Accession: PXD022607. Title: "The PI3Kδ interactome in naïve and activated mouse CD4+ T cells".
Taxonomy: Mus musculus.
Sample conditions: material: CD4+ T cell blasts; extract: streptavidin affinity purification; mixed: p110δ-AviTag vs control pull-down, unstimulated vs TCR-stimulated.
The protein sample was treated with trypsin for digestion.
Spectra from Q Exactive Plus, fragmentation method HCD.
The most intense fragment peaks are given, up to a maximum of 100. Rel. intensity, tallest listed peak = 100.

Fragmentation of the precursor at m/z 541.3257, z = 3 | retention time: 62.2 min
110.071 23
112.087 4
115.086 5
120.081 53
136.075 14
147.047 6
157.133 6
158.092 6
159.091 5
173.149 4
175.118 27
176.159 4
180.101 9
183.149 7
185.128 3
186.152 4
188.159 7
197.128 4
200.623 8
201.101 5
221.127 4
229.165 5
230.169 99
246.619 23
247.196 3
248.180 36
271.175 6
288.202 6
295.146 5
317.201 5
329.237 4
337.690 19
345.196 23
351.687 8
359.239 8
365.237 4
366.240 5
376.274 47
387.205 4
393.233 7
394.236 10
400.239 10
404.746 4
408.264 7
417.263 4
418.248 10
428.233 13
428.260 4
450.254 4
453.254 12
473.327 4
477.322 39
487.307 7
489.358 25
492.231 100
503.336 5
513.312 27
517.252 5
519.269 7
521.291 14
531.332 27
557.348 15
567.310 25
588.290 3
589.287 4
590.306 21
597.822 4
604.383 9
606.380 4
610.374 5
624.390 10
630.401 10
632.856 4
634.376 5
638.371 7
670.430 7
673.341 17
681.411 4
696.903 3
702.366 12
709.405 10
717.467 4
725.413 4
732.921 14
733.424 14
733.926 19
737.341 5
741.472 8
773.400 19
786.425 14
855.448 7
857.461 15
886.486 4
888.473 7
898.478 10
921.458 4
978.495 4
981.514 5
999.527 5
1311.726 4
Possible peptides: {"[TMT6plex]-YGAIRDIDLK[TMT6plex]": "99%"}
Mods: a TMT 6/10/11-plex tag on the N-terminus and a TMT 6/10/11-plex tag on K10
Elemental formula: C68[13C]8H126N16[15N]2O20
Calculated mass: 1620.9605 Da
Precursor mass error: -3.2 ppm
Intensity explained: 24%
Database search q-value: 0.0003
Organism: Mus musculus
Neutral mass: 1620.955 Da
Stretches of unproven order: R5-D6
Fragment assignments: 376.274 y1 | 489.358 y2 | 604.383 y3 | 717.467 y4 | 359.239 y4(2+) | 393.233 b1 | 450.254 b2 | 521.291 b3 | 634.376 b4 | 453.254 b6(2+) | 567.310 b8(2+) | 888.473 b6-17 | 365.237 a1 | 606.380 a4 | 112.087 Imm-R-17 | 136.075 Imm-Y | 230.169 cleaved tag